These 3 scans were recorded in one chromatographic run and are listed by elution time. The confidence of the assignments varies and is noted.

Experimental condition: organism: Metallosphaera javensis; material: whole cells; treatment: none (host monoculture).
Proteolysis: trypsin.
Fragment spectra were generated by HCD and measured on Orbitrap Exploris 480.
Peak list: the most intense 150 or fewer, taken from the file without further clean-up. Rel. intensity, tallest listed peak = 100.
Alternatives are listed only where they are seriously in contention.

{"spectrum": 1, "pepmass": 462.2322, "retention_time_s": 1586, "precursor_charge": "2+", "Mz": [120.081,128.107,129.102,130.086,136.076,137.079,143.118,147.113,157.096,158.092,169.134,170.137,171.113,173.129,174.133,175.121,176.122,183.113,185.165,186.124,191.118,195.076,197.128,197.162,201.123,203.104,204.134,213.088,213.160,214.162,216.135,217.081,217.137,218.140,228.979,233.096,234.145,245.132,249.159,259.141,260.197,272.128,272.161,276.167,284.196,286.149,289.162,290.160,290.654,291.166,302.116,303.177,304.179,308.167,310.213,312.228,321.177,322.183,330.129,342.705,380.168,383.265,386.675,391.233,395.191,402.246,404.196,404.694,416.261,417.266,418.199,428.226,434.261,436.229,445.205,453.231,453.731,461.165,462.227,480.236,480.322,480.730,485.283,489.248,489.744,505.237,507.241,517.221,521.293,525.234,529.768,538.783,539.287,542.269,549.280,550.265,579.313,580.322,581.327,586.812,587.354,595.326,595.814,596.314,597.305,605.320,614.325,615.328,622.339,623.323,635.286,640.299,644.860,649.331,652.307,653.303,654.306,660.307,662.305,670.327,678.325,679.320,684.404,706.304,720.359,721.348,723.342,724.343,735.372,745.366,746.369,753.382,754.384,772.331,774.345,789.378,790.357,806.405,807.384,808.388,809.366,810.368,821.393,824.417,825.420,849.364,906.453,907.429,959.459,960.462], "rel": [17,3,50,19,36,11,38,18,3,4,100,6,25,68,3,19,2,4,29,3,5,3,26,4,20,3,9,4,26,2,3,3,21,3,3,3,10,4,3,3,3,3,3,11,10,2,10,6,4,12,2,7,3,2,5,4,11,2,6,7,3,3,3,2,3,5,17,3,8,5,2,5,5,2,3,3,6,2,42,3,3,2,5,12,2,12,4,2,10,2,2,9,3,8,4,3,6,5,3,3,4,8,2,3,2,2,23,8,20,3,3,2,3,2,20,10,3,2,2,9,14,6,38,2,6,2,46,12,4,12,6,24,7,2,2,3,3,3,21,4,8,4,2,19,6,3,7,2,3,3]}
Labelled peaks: 175.121 = y(1), 289.162 = y(2), 505.237 = y(4), 652.307 = y(5), 723.342 = y(6), 201.123 = b(2), 272.161 = b(3), 158.092 = y(1)-NH3, 183.113 = b(2)-H2O, 173.129 = a(2), 453.231 = precursor-H2O++, 120.081 = imm F, 174.133 = a(2) iso1, 724.343 = y(6) iso1
Best candidate: SIAFSENR (confidence 0.75)
Measured neutral mass: 922.450 Da

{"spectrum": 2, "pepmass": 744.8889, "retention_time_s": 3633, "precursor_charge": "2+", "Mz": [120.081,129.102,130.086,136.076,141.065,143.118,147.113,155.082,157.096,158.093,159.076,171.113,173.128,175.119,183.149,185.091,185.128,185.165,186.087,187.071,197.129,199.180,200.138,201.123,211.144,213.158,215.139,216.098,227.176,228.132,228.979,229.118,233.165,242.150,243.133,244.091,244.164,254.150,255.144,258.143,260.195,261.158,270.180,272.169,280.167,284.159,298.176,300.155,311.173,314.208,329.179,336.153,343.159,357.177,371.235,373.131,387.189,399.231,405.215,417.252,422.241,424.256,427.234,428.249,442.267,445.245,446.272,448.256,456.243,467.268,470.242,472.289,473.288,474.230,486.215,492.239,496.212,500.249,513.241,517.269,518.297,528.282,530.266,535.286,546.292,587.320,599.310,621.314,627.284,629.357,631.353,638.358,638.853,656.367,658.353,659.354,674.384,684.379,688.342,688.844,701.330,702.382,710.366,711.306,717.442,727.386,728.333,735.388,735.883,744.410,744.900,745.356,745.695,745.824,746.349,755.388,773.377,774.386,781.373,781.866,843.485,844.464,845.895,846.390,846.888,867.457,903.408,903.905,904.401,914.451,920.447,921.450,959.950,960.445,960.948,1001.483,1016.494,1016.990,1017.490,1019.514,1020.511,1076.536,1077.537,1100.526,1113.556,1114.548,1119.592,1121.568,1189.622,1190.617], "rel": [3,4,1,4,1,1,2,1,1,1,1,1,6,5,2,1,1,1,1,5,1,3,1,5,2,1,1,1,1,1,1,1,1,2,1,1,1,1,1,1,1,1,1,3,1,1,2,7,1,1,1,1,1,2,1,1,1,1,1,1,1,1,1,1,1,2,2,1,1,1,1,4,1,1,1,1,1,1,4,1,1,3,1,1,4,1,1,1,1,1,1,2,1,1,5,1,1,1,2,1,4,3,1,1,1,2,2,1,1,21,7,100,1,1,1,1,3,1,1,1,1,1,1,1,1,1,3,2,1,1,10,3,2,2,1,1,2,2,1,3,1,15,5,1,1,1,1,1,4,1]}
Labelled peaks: 175.119 = y(1), 272.169 = y(2), 472.289 = y(4), 587.320 = y(5), 1019.514 = y(9), 1076.536 = y(10), 1189.622 = y(11), 187.071 = b(2), 300.155 = b(3), 158.093 = y(1)-NH3, 255.144 = y(2)-NH3, 1100.526 = b(11)-H2O, 159.076 = a(2), 280.167 = internal-TVP-H2O, 298.176 = internal-TVP, 120.081 = imm F, 473.288 = y(4) iso1, 1020.511 = y(9) iso1, 1077.537 = y(10) iso1, 1190.617 = y(11) iso1
Best candidate: GEIIGIFDGDTVPR (confidence 0.95)
PTMs: none
Elemental formula: C66H105N17O22
Precursor error: +0.8 ppm
Measured neutral mass: 1487.763 Da

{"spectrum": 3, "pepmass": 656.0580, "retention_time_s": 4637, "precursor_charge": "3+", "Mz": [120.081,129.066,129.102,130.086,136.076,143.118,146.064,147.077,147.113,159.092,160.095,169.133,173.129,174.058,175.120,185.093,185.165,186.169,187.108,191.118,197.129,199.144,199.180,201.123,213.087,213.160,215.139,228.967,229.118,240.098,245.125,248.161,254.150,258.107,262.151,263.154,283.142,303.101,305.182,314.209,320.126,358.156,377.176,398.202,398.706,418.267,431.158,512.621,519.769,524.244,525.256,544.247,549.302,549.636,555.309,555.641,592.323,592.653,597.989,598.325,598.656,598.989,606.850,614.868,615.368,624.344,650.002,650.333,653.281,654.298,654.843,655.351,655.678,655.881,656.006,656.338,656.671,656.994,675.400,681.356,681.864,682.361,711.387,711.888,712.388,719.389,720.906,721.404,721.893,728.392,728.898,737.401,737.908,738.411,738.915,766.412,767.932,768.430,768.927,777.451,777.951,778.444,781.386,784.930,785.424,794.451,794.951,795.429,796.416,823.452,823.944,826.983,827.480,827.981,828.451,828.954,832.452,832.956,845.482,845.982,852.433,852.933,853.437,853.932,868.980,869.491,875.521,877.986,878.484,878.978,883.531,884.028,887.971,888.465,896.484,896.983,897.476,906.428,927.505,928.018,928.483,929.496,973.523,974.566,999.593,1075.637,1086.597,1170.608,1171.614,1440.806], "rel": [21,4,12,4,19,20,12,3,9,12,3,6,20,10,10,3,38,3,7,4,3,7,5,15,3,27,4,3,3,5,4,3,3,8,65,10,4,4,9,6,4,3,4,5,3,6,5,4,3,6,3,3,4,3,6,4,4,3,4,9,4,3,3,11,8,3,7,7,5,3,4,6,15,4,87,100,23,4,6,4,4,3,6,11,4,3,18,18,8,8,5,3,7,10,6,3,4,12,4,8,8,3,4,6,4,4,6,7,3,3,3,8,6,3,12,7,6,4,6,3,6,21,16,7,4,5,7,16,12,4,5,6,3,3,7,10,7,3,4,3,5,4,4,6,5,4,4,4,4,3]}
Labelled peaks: none
Best candidate: no confident match
Measured neutral mass: 1965.152 Da